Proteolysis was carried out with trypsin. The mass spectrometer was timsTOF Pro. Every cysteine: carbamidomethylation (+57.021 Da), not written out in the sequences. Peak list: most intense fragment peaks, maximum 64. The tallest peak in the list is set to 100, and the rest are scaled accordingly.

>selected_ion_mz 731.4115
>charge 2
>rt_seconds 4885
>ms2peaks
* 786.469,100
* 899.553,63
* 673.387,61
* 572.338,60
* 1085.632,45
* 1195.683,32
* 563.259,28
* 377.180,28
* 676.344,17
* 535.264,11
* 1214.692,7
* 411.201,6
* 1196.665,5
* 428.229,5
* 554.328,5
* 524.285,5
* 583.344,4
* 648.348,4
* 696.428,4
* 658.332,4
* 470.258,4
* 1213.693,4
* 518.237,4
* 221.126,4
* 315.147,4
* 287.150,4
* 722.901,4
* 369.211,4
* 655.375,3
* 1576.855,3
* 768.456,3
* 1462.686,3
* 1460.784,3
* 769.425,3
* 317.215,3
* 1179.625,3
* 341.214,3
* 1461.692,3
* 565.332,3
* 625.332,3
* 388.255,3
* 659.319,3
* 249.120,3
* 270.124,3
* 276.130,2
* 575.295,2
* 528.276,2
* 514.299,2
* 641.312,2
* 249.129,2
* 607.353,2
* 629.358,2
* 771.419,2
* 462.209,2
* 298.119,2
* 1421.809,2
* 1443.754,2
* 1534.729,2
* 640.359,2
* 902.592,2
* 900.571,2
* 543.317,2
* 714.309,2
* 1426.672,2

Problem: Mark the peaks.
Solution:
* 221.126 = a2
* 249.120 = b2
* 287.150 = internal-QW-CO
* 315.147 = internal-QW
* 317.215 = y3
* 369.211 = internal-PSAL
* 377.180 = b3
* 388.255 = y4
* 428.229 = internal-QWI
* 462.209 = internal-FQW
* 514.299 = internal-WIIT
* 535.264 = a4
* 543.317 = y10^2
* 554.328 = y6-H2O
* 563.259 = b4
* 572.338 = y6
* 575.295 = internal-FQWI
* 607.353 = y11^2
* 648.348 = a5
* 655.375 = y7-H2O
* 658.332 = b5-H2O
* 659.319 = b5-NH3
* 673.387 = y7
* 676.344 = b5
* 722.901 = parent-NH3^2
* 768.456 = y8-H2O
* 771.419 = b6-H2O
* 786.469 = y8
* 899.553 = y9
* 1085.632 = y10
* 1195.683 = y11-H2O
* 1196.665 = y11-NH3
* 1213.693 = y11

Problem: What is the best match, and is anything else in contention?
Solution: TFQWIITPSALGK
Probability: 99%
Close rivals: n/a

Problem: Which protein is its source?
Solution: Alpha-2-macroglobulin-like protein 1 (LOC113058360, A0A6P6LEE5, Carassius auratus), residues 852 to 864; the same sequence is also encoded elsewhere (other genes: 12).

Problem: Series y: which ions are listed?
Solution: y3, y4, y6, y7, y8, y9, y10 and y11.

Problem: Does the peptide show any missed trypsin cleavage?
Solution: The peptide contains none.

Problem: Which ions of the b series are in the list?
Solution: b2, b3, b4 and b5.